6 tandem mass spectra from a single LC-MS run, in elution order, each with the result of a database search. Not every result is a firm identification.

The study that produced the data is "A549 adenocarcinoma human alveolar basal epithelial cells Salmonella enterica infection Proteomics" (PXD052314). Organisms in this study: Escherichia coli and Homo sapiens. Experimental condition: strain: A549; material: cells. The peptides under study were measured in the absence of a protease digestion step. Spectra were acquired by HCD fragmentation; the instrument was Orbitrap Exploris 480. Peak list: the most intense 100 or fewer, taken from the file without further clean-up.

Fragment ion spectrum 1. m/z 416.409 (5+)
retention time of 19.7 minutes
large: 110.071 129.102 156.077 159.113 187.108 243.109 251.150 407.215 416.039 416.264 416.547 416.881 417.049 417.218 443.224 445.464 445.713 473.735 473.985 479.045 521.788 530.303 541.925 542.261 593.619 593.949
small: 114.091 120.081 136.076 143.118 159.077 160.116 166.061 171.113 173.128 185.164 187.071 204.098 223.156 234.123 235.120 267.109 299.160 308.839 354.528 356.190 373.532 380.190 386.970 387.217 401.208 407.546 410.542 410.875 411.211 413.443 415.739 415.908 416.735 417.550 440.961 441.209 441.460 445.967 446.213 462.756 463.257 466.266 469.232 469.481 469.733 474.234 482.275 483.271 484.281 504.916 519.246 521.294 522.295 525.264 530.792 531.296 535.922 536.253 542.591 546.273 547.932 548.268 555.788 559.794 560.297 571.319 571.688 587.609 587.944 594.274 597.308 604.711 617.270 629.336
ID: none found
Measured neutral mass: 2077.009 Da

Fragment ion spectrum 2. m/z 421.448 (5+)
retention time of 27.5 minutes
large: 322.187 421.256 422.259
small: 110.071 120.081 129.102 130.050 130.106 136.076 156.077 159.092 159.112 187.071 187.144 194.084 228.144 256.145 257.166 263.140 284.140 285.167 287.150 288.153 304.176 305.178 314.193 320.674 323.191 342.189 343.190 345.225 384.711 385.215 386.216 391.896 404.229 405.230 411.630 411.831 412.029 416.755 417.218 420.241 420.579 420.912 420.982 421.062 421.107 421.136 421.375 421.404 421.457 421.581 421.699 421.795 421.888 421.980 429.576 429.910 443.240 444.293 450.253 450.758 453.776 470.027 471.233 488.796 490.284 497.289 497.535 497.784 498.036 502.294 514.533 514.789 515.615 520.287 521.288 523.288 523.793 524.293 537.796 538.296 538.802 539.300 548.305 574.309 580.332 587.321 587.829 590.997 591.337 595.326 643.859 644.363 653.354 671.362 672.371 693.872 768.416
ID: VQAMEKASGKKIPYKVVAR
ID confidence: strong
Lower-ranked matches: none close
Elemental formula: C94H163N27O25S
Cleavages seen: 3 of 18
Measured neutral mass: 2102.204 Da
Assigned peaks: 136.076 is Imm-Y, 228.144 is y2-H2O, 345.225 is y3, 416.755 is y7++, 444.293 is y4

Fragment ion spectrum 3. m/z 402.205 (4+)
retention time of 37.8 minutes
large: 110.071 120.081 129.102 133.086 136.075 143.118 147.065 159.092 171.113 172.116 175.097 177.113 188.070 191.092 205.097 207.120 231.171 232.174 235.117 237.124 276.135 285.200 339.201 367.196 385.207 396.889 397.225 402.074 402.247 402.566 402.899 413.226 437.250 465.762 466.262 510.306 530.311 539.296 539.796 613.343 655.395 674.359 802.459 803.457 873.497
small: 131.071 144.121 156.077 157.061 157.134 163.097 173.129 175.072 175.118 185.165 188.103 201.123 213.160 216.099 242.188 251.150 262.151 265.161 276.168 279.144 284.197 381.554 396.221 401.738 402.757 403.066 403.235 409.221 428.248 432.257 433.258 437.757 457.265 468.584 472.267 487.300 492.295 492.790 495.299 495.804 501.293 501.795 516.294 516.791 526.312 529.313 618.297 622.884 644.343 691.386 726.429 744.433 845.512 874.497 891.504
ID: SDTRLSEGFSIHTR
ID confidence: strong
Lower-ranked matches: none close
Elemental formula: C67H108N22O24
Cleavages seen: 7 of 13
Measured neutral mass: 1604.791 Da
Assigned peaks: 110.071 is Imm-H, 120.081 is Imm-F, 175.072 is a2, 175.118 is y1, 207.120 is y3++, 276.168 is y2, 409.221 is y7++, 413.226 is y3, 468.584 is y12+++, 526.312 is y4, 613.343 is y5

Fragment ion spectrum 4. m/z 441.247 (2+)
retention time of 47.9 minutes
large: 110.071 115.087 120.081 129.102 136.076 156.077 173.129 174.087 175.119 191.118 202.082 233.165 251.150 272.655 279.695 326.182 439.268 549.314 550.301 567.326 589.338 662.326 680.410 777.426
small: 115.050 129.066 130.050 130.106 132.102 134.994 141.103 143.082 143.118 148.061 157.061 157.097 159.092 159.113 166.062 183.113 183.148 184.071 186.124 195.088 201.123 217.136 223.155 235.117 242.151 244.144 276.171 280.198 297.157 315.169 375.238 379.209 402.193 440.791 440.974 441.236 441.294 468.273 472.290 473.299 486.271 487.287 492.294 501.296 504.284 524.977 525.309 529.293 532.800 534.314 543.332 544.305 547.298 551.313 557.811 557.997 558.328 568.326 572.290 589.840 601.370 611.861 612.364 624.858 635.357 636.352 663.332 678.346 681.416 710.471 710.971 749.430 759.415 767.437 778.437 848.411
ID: NSLQLHGL
ID confidence: very strong
Lower-ranked matches: none close
Elemental formula: C38H64N12O12
Cleavages seen: 6 of 7
Measured neutral mass: 880.479 Da
Assigned peaks: 110.071 is Imm-H, 132.102 is y1, 174.087 is a2, 184.071 is b2-H2O, 202.082 is b2, 297.157 is b3-H2O, 315.169 is b3, 326.182 is y3, 379.209 is internal-QLH, 439.268 is y4, 492.294 is internal-LQLH, 550.301 is y5-NH3, 567.326 is y5, 568.326 is y5 isotope, 680.410 is y6, 681.416 is y6 isotope, 749.430 is y7-H2O, 767.437 is y7

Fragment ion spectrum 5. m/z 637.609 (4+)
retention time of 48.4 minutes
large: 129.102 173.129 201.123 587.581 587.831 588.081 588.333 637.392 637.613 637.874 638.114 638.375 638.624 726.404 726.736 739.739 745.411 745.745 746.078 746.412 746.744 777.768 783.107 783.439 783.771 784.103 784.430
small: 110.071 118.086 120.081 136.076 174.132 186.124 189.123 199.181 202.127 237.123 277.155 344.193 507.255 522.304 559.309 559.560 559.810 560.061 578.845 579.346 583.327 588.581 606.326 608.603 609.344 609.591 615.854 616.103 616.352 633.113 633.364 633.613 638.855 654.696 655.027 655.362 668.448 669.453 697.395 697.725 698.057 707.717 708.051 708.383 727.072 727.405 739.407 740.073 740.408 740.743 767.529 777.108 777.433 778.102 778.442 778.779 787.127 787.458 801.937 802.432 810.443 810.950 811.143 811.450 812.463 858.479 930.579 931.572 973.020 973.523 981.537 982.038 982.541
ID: SLIGSKTQIPTQRYGRRPYGVGL
ID confidence: very strong
Lower-ranked matches: none close
Elemental formula: C113H187N35O32
Cleavages seen: 8 of 22
Measured neutral mass: 2546.407 Da
Assigned peaks: 136.076 is Imm-Y, 173.129 is a2, 174.132 is a2 isotope, 189.123 is y2, 201.123 is b2, 202.127 is b2 isotope, 559.309 is y20++++, 559.560 is y20++++ isotope, 559.810 is y20++++ 2nd isotope, 560.061 is y20++++ 3rd isotope, 587.581 is y21++++, 587.831 is y21++++ isotope, 588.081 is y21++++ 2nd isotope, 588.333 is y21++++ 3rd isotope, 615.854 is y22++++, 616.103 is y22++++ isotope, 616.352 is y22++++ 2nd isotope, 633.113 is p-H2O++++, 633.364 is p-H2O++++ isotope, 633.613 is p-H2O++++ 2nd isotope, 637.613 is p++++, 654.696 is y17+++, 655.027 is y17+++ isotope, 655.362 is y17+++ 2nd isotope, 697.395 is y18+++, 697.725 is y18+++ isotope, 698.057 is y18+++ 2nd isotope, 726.404 is y19+++, 726.736 is y19+++ isotope, 727.072 is y19+++ 2nd isotope, 727.405 is y19+++ 3rd isotope, 745.411 is y20+++, 745.745 is y20+++ isotope, 746.078 is y20+++ 2nd isotope, 746.412 is y20+++ 3rd isotope, 783.107 is y21+++, 783.439 is y21+++ isotope, 783.771 is y21+++ 2nd isotope, 784.103 is y21+++ 3rd isotope, 801.937 is y14-NH3++, 802.432 is y14-NH3++ isotope, 810.443 is y14++, 810.950 is y14++ isotope, 811.450 is y14++ 2nd isotope, 858.479 is y15-NH3++, 973.020 is y17-NH3++, 973.523 is y17-NH3++ isotope, 981.537 is y17++, 982.038 is y17++ isotope, 982.541 is y17++ 2nd isotope

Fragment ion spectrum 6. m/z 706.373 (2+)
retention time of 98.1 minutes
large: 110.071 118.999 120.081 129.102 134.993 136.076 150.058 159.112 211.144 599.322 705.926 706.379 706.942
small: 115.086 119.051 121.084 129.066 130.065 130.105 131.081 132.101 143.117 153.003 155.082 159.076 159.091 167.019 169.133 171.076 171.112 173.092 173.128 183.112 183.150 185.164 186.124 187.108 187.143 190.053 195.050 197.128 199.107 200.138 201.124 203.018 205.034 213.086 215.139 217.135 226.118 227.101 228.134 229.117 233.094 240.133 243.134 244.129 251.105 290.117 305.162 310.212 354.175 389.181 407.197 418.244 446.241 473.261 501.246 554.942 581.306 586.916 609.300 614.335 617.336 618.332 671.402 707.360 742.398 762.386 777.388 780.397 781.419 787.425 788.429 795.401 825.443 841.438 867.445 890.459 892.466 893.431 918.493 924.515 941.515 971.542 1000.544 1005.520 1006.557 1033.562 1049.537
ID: SVGAGFLYPLVGTM
ID confidence: strong
Lower-ranked matches: none close
Elemental formula: C66H102N14O18S
Cleavages seen: 7 of 13
Measured neutral mass: 1410.731 Da
Assigned peaks: 120.081 is Imm-F, 121.084 is Imm-F isotope, 136.076 is Imm-Y, 150.058 is y1, 159.112 is a2, 187.108 is b2, 226.118 is b3-H2O, 228.134 is internal-VGA, 233.094 is y2-H2O, 244.129 is b3, 251.105 is y2, 290.117 is y3-H2O, 310.212 is internal-PLV, 354.175 is b5-H2O, 389.181 is y4-H2O, 407.197 is y4, 501.246 is b6-H2O, 599.322 is y6-H2O, 614.335 is b7-H2O, 617.336 is y6, 762.386 is y7-H2O, 777.388 is b8-H2O, 780.397 is y7, 795.401 is b8